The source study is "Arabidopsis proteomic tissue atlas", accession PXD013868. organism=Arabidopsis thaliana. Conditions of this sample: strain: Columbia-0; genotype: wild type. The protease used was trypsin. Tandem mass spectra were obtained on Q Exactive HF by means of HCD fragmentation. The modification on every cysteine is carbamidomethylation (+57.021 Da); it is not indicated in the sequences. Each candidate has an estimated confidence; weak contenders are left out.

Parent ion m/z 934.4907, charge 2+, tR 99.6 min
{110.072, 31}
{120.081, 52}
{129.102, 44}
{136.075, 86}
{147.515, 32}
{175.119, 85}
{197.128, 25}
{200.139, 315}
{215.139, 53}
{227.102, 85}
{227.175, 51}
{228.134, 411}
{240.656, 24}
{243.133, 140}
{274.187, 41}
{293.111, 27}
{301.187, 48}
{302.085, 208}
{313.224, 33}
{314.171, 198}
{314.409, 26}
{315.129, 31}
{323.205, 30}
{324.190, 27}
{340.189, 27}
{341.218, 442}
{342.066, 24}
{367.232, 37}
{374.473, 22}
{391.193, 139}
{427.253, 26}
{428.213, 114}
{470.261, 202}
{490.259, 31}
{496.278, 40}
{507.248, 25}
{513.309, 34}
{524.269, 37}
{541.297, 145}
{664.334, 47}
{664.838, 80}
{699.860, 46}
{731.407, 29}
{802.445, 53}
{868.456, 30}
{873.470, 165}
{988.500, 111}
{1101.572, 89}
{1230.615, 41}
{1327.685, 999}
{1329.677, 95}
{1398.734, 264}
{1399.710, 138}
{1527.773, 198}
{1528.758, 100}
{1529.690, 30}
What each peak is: 175.119 y1 +R, 391.193 y3 +TD, 490.259 y4 +V, 731.407 y6 +QL, 802.445 y7 +A, 873.470 y8 +A, 988.500 y9 +D, 1101.572 y10 +I, 1230.615 y11 +E, 1327.685 y12 +P, 664.334 y12(2+), 1398.734 y13 +A, 699.860 y13(2+), 1527.773 y14 +E, 228.134 b2 +NL, 341.218 b3 +L, 470.261 b4 +E, 541.297 b5 +A, 868.456 y16-H2O(2+), 323.205 b3-H2O, 324.190 b3-NH3, 524.269 b5-NH3, 200.139 a2, 313.224 a3, 215.139 internal LE-CO, 227.102 internal PE, 227.175 internal LL, 243.133 internal LE, 314.171 internal LEA, 427.253 internal LLEA
Shortlist: {"NLLEAPEIDAAQLVTDR": "confident, 99%"}
Molecular formula: C80H134N22O29; Calculated monoisotopic mass: 1866.9687 Da; Error: -1.0 ppm; Precursor neutral mass: 1866.967 Da; Order not shown by the fragments: N1-L2, Q12-L13, T15-D16